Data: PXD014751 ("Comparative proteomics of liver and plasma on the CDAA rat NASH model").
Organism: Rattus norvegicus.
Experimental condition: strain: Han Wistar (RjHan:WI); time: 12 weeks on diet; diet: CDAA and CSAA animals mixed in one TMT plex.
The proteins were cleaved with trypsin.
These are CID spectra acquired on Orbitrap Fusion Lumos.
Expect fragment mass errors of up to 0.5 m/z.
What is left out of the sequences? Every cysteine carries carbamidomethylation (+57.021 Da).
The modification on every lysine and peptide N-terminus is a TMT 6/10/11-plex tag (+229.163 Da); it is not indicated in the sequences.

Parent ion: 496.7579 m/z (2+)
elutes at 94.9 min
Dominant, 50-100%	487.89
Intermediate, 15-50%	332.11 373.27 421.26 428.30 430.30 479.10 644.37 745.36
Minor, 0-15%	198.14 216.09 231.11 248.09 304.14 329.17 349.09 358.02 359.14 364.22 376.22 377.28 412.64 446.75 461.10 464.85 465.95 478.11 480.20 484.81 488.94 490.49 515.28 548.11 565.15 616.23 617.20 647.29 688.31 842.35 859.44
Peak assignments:
  248.09 y2 +ND
  349.09 y3 +T
  478.11 y4 +E
  565.15 y5 +S
  329.17 b1 +V
  428.30 b2 +V
  515.28 b3 +S
  644.37 b4 +E
  745.36 b5 +T
  859.44 b6 +N
  231.11 y2-NH3
  332.11 y3-NH3
  461.10 y4-NH3
  548.11 y5-NH3
  647.29 y6-NH3
  842.35 b6-NH3
  487.89 parent-H2O++
Call: VVSETND
Probability: 0.99
Calculated mass: 991.5025 Da
Intensity explained: 59%
Cleavages seen: 6 of 6
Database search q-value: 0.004
Neutral mass: 991.501 Da